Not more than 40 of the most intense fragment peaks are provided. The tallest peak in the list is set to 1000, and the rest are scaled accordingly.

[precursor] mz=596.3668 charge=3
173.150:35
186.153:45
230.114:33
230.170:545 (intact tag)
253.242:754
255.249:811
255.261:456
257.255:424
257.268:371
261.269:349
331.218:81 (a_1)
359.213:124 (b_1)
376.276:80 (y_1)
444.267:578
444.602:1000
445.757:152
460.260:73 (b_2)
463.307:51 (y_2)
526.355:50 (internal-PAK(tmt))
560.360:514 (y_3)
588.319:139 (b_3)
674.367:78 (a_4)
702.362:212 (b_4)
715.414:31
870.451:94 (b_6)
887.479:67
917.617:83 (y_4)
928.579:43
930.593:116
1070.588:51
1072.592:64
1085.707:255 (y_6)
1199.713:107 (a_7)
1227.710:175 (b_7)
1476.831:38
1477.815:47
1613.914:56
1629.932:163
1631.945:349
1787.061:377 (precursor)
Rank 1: (tmt)-ETQNPAK(tmt)PSK(tmt)
Posterior probability: 0.90
PTMs: a TMT 6/10/11-plex tag on the N-terminus, a TMT 6/10/11-plex tag on K7 and a TMT 6/10/11-plex tag on K10
Molecular formula: C70[13C]12H138N17[15N]3O23
Calculated mass: 1786.0557 Da
Error: +12.8 ppm
Matched intensity: 34%
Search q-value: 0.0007
Source protein: Vitamin K-dependent gamma-carboxylase (A0A3Q2DWF2)
Residues: 363-372
Organism: Cyprinodon variegatus
Measured neutral mass: 1786.079 Da

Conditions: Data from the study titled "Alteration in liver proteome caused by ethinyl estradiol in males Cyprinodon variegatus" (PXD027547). Derived from Cyprinodon variegatus. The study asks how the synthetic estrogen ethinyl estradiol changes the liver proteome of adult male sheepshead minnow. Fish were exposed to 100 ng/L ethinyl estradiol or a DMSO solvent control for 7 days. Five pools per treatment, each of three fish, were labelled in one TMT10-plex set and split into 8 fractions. The sample: run type: fraction series; material: liver; sex: male; TMT mix: 5 ethinyl estradiol 100 ng/L pools and 5 solvent control (DMSO) pools; time: 7 days exposure. Protease for the digest: trypsin. Data were collected on LTQ Orbitrap Elite.